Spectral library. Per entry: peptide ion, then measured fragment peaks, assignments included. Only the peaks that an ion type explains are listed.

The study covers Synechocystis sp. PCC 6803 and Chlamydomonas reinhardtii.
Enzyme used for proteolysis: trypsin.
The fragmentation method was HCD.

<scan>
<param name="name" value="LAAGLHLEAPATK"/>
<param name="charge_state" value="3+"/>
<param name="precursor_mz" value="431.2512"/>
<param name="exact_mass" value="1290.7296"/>
<mzs>129.102 130.086 147.112 157.133 185.128 200.103 248.160 251.149 379.208 398.240 416.250 433.740 487.286 490.281 518.791 554.308 589.830 598.320 616.330 729.411 866.469</mzs>
<intensities>36 29 54 95 36 16 41 15 14 16 55 100 30 15 20 67 47 11 35 64 42</intensities>
<ion>"y1-H2O" "y1-NH3" "y1" "a2" "b2" "int AAG" "y2" "int LH" "int AGLH" "y4-H2O" "y4" "y8^2" "y5" "y9^2" "y10^2" "y11^2" "y12^2" "y6-H2O" "y6" "y7" "y8"</ion>
</scan>
ID confidence: very strong, 99%

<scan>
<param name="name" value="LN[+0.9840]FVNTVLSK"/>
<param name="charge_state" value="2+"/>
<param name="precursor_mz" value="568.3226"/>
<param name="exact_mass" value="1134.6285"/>
<mzs>120.081 129.102 147.112 216.098 229.118 234.144 235.107 263.103 297.155 315.166 347.228 348.191 362.172 376.187 446.298 547.342 661.383 760.454 907.527 1004.537 1005.527 1022.548</mzs>
<intensities>66 11 12 8 58 22 37 19 9 20 33 23 12 8 18 15 59 85 19 10 15 100</intensities>
<ion>"imm F" "y1-H2O" "y1" "int NT" "b2" "y2" "int N[+0.9840]F-CO" "int N[+0.9840]F" "int VNT-H2O" "int VNT" "y3" "a3" "int N[+0.9840]FV" "b3" "y4" "y5" "y6" "y7" "y8" "y9-H2O" "y9-NH3" "y9"</ion>
</scan>
ID confidence: very strong, 99%

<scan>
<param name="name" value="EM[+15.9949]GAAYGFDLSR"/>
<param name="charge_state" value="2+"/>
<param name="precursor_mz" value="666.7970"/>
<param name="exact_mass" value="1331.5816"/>
<mzs>136.075 175.119 213.087 259.075 277.086 316.096 375.235 387.133 458.169 637.328 694.351 857.414 928.449 999.483 1056.506</mzs>
<intensities>9 14 11 15 11 80 31 41 11 12 87 100 72 10 76</intensities>
<ion>"imm Y" "y1" "b2-CH4SO" "b2-H2O" "b2" "b3-H2O" "y3" "b4-H2O" "b5-H2O" "y5" "y6" "y7" "y8" "y9" "y10"</ion>
</scan>
ID confidence: very strong, 99%